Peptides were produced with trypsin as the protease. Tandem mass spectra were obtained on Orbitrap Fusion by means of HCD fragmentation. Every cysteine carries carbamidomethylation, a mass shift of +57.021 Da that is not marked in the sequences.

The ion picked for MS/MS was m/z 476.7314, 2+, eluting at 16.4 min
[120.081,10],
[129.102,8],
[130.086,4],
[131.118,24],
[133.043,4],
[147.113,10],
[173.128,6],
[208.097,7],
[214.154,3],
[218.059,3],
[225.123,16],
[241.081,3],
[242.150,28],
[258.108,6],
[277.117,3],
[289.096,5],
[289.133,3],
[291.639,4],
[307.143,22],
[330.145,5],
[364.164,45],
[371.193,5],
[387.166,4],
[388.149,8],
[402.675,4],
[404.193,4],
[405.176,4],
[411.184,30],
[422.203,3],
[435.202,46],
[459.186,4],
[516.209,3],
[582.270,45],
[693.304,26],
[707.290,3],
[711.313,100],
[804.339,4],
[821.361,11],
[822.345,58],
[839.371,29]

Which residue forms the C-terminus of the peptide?
Lysine, K.

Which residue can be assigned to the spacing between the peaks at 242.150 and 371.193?
The gap comes to 129.043. The residue that fits is glutamate (E), residue mass 129.043.

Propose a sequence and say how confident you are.
IQEFAGCK, 99%

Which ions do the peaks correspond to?
711.313 -> y6, 822.345 -> y7-NH3, 435.202 -> y4, 364.164 -> y3, 582.270 -> y5, 411.184 -> y7-H2O^2, 839.371 -> y7, 242.150 -> b2, 693.304 -> y6-H2O, 307.143 -> y2, 225.123 -> b2-NH3, 821.361 -> y7-H2O, 147.113 -> y1, 120.081 -> immonium F, 129.102 -> y1-H2O, 258.108 -> internal QE, 371.193 -> b3, 289.096 -> internal AGC, 387.166 -> internal QEF-H2O, 133.043 -> immonium C(cam), 130.086 -> y1-NH3, 405.176 -> internal QEF, 291.639 -> y5^2, 218.059 -> internal GC, 277.117 -> internal EF, 289.133 -> y2-H2O, 214.154 -> a2

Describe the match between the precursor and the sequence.
Taking 476.7315 as the calculated m/z, the error equals -0.2 ppm.

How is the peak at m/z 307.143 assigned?
The ion y2 gives the peak at m/z 307.143; it corresponds to the last 2 residues (CK), charge 1+.

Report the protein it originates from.
Receptor tyrosine-protein kinase erbB-2 (ERBB2, P04626), residues 361 to 368.

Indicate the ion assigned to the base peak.
The peak at m/z 711.313 is the ion y6, which here means the last 6 residues (EFAGCK), charge 1+.